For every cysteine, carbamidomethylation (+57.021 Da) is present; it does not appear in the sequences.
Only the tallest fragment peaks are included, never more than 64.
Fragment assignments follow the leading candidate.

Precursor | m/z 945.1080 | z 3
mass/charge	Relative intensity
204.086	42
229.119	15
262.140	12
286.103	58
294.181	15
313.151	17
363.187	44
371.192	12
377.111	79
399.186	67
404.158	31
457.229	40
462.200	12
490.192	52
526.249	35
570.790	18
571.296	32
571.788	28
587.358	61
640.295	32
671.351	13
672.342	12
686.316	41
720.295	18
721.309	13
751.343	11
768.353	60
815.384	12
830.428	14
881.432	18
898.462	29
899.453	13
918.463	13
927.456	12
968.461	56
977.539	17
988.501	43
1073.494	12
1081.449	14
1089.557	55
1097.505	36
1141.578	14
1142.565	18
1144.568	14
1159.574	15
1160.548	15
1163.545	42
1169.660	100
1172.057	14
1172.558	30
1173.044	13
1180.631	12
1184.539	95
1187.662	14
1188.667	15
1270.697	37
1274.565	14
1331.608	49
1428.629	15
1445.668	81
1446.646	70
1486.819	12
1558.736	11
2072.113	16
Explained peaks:
mz,ion
262.140,y2
363.187,y3
371.192,int(PVSS)
377.111,b3
462.200,a4
490.192,b4
526.249,y4
640.295,y5
686.316,b6
768.353,y6
881.432,y7
968.461,y8
1097.505,y9
1163.545,y21-NH3²⁺
1172.057,y21²⁺
1172.558,y21²⁺ 13C
1184.539,y10
1274.565,b12
1331.608,y11
1428.629,y12-NH3
1445.668,y12
1558.736,y13
Match: TDCLPVSSTAQNINFSESIQNYTDK as its M+1 isotope, probability 90%
Formula: C119H186N32O46S
Calculated monoisotopic mass: 2831.2920 Da
Explained intensity: 44%
Cleavages seen: 15 of 24
Neutral mass: 2832.302 Da (M+1 peak)

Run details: Sample: Homo sapiens. Recorded for this sample: strain: U2OS; treatment: hydroxyurea; time: 2 h; extract: His10-SUMO-2 conjugate purification (denaturing). Enzyme: trypsin. Fragmentation | HCD.